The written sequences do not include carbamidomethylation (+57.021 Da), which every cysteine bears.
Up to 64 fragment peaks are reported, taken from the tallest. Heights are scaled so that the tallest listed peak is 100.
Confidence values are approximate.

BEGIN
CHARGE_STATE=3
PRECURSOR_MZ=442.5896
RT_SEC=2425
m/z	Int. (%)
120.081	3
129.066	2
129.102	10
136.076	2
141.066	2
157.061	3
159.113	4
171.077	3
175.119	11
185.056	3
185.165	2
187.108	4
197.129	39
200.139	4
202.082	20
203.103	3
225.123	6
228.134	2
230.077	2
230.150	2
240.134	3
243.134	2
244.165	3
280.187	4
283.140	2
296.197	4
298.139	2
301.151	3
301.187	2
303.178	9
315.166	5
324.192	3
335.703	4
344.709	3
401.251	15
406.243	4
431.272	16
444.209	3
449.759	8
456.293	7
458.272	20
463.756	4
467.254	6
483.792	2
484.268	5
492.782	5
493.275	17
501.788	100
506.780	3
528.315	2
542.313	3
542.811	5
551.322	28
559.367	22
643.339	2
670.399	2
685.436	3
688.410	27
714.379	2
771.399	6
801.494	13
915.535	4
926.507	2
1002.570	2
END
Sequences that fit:
1. (pyro)-QLVSNLEKKQR (confidence 99%)
PTMs: cyclisation to pyroglutamate on the N-terminus
Formula: C57H100N18O18
Calculated mass: 1324.7463 Da
Error: +0.5 ppm
Share of listed intensity explained: 81%
Backbone bonds with an ion: 9 of 10
Annotation: 159.113 internal-VS-CO, 175.119 y1, 187.108 internal-VS, 197.129 a2, 200.139 internal-NL-CO, 202.082 internal-SN, 225.123 b2, 228.134 internal-NL, 243.134 internal-LE, 280.187 y4++, 283.140 internal-VSN-H2O, 296.197 a3, 301.151 internal-VSN, 303.178 y2, 315.166 internal-SNL, 324.192 b3, 335.703 y5-H2O++, 344.709 y5++, 401.251 y6++, 431.272 y3, 444.209 internal-SNLE, 449.759 y7-NH3++, 458.272 y7++, 492.782 y8-H2O++, 493.275 y8-NH3++, 501.788 y8++, 542.313 y9-H2O++, 542.811 y9-NH3++, 551.322 y9++, 559.367 y4, 670.399 y5-H2O, 688.410 y5, 801.494 y6, 915.535 y7, 1002.570 y8

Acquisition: Material from Homo sapiens was analysed. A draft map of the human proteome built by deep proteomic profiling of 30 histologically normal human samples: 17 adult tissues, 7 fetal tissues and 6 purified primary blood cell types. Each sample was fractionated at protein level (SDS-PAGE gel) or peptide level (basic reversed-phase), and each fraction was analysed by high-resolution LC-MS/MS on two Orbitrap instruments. Sample details: clinical group: histologically normal; time: fetal; material: gut; extract: basic reversed-phase peptide fractionation; method: basic reversed-phase fractionation, LTQ Orbitrap Elite; fraction: 15. Proteolytic enzyme: trypsin. Fragmentation by HCD.